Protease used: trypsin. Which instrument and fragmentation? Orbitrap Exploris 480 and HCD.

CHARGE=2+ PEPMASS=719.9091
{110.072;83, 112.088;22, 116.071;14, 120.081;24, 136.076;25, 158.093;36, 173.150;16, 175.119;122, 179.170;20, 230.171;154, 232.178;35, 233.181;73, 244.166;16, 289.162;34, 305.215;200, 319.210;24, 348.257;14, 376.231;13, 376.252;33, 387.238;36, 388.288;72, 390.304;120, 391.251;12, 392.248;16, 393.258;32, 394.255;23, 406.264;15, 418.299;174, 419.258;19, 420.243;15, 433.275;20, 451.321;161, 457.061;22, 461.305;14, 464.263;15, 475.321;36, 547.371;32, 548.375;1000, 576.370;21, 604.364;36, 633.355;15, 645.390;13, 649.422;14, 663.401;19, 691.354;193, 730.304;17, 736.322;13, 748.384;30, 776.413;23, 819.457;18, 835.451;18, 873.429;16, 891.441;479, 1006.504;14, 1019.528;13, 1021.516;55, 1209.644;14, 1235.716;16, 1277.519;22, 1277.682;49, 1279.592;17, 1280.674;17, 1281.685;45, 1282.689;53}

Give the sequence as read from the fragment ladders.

The precursor's neutral mass is 1437.804 Da, given m/z 719.9091 and charge 2+.

Reading the y ions from the C-terminus, with water plus a proton (19.018) as the start:
y1 451.321: +432.303 = K(+304.21)
y2 548.375: +97.054 = P
y3 663.401: +115.026 = D
y5 835.451: +172.050 = tentatively D + G, order unknown
y(n) 1021.516: +186.065 = tentatively W, or A + D, or E + G, order unknown
What is left from the last y ion to MH+: 417.29 = L/I with the terminal +304.21

b fragments, read from the N-terminus, starting with one proton (1.007):
b1 418.299: +417.292 = L/I with the terminal +304.21
b2 475.321: +57.022 = G
b3 604.364: +129.043 = E
b5 776.413: +172.049 = tentatively D + G, order unknown
b6 891.441: +115.028 = D
Spacing between the final b ion and MH+ minus water: 529.36 = tentatively K(+304.21) + P, order unknown

Putting the steps together: [+304.2071]-LGE<gap 172.049>DPK[+304.2071]. This is not a full sequence. Mass does not tell L from I, so L stands for either.

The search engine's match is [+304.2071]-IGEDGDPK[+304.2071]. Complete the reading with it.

- DG: calculated 172.048, observed 172.049
Peptide mass: 1437.796 Da (calculated).

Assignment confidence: 0.99
Ion assignments: 451.321 is y1 | 548.375 is y2 | 663.401 is y3 | 835.451 is y5 | 1021.516 is y7 | 418.299 is b1 | 475.321 is b2 | 604.364 is b3 | 776.413 is b5 | 891.441 is b6 | 645.390 is y3-H2O | 873.429 is b6-H2O | 390.304 is a1 | 576.370 is a3 | 305.215 is whole tag